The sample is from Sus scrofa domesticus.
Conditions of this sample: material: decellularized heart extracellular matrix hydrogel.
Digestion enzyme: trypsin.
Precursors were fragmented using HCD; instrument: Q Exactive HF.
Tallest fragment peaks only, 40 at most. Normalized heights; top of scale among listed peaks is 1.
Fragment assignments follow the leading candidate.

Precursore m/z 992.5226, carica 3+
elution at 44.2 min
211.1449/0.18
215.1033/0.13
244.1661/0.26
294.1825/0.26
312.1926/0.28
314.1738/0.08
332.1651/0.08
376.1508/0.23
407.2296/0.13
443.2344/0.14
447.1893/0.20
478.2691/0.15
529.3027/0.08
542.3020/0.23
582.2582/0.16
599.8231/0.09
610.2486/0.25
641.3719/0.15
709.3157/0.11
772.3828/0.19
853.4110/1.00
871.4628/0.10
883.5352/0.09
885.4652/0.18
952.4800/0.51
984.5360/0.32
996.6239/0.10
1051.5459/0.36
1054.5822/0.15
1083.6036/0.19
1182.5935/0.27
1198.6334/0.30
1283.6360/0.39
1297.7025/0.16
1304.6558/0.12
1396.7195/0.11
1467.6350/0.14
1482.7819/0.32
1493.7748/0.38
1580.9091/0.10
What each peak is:
y2: 244.1661
y3: 407.2296
y4: 478.2691
y7: 853.4110
y8: 952.4800
y9: 1051.5459
y10: 1182.5935
y11: 1283.6360
y12: 1396.7195
y13: 1493.7748
b5: 529.3027
b7: 772.3828
b8: 885.4652
b8^2: 443.2344
b9: 984.5360
b10: 1083.6036
b10^2: 542.3020
b11: 1198.6334
b11^2: 599.8231
b12: 1297.7025
b14: 1482.7819
PL internal: 211.1449
VD internal: 215.1033
PLT-18 internal: 294.1825
PLT internal: 312.1926
VVD internal: 314.1738
TMV internal: 332.1651
PYD internal: 376.1508
PYDA internal: 447.1893
PYDAY internal: 610.2486
PLTMVV internal: 641.3719
Plausible peptides: {"IKTADQDLVVDVGQPLTMVVPYDAYPK": "99%"}
Modifications: none
Formula: C135H215N31O42S
Calculated mass: 2974.5362 Da
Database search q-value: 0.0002
Stretches of unproven order: I1-D5, Q6-D7, G13-Q14, P21-D23, P26-K27